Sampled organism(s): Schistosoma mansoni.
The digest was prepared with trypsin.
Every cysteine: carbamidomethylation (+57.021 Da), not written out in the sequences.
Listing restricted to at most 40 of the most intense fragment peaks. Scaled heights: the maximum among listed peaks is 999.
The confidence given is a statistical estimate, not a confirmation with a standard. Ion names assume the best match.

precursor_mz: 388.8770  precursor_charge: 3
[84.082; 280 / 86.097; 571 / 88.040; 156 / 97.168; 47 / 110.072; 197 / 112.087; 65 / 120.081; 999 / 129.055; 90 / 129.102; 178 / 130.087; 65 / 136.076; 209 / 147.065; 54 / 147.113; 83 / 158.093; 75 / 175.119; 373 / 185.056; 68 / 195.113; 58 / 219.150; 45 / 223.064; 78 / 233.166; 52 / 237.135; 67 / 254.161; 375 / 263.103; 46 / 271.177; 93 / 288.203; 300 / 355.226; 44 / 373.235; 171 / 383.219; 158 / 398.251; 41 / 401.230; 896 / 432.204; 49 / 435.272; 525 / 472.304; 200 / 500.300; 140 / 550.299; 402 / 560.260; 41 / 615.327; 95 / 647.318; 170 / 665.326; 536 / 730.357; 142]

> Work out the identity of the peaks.
120.081 -> imm F | 401.230 -> b3 | 86.097 -> imm L/I | 665.326 -> y5 | 435.272 -> y3 | 550.299 -> y4 | 254.161 -> b2 | 175.119 -> y1 | 288.203 -> y2 | 472.304 -> a4 | 373.235 -> a3 | 647.318 -> y5-H2O | 383.219 -> b3-H2O | 88.040 -> imm D | 730.357 -> b6 | 500.300 -> b4 | 615.327 -> b5 | 271.177 -> y2-NH3 | 158.093 -> y1-NH3 | 237.135 -> b2-NH3 | 112.087 -> imm R-NH3 | 263.103 -> int(DF)

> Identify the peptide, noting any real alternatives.
RPFVDDFIR, probability 99%